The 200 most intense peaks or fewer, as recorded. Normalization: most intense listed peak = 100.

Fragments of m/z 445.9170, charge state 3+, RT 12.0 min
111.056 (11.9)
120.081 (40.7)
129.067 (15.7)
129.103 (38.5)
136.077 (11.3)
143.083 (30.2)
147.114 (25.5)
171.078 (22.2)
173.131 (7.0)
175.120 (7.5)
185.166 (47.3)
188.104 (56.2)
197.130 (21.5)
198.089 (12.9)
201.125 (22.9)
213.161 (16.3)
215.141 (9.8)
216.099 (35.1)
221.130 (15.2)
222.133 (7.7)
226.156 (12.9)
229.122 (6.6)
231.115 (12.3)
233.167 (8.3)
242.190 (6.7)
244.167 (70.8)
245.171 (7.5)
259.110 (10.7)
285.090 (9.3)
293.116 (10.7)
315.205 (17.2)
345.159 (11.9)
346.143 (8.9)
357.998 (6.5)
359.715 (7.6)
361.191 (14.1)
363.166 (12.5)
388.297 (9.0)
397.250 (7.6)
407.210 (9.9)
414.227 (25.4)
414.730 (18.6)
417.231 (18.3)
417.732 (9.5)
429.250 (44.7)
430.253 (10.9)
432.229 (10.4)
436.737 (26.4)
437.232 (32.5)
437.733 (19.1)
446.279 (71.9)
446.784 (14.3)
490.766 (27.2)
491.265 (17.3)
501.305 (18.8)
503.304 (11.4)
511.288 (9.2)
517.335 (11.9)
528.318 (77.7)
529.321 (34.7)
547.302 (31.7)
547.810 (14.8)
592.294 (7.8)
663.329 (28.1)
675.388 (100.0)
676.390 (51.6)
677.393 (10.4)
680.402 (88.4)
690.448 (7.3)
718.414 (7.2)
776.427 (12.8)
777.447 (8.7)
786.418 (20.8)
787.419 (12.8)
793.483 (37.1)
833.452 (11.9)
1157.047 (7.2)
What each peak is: 120.081 is immonium F; 129.103 is y1-18; 147.114 is y1; 215.141 is a2; 359.715 is y6^2+; 417.231 is b7^2+; 417.732 is b7^2+ iso1; 490.766 is y8^2+; 491.265 is y8^2+ iso1; 503.304 is y4; 547.302 is y9^2+; 718.414 is y6; 833.452 is b7
Best match: EILFDSKAREK
Estimated confidence: 90%
Other candidates: none found
Modified residues: none; Molecular formula: C59H98N16O19; Calculated mass: 1334.7194 Da; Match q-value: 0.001; Precursor neutral mass: 1334.729 Da; Stretches of unproven order: E1-I2, F4-D5, S6-K7, A8-E10
Likely also present: NTFVNAPK [z=2] - 216.099 is b2; 244.167 is y2; 315.205 is y3; 363.166 is b3; 429.250 is y4; 528.318 is y5; 675.388 is y6

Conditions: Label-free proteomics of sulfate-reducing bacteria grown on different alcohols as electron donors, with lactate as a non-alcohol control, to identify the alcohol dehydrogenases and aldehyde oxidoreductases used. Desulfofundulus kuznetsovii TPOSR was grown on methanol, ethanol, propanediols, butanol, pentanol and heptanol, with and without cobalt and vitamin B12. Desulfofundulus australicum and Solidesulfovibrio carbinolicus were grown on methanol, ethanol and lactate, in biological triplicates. Sample details: material: cells; genotype: wild type; treatment: electron donor: ethanol; dose: 20 mM; medium: sulfate basal medium with cobalt and vitamin B12; time: mid-exponential phase. Digest: trypsin. The instrument was Orbitrap Exploris 480, and the fragmentation method was HCD.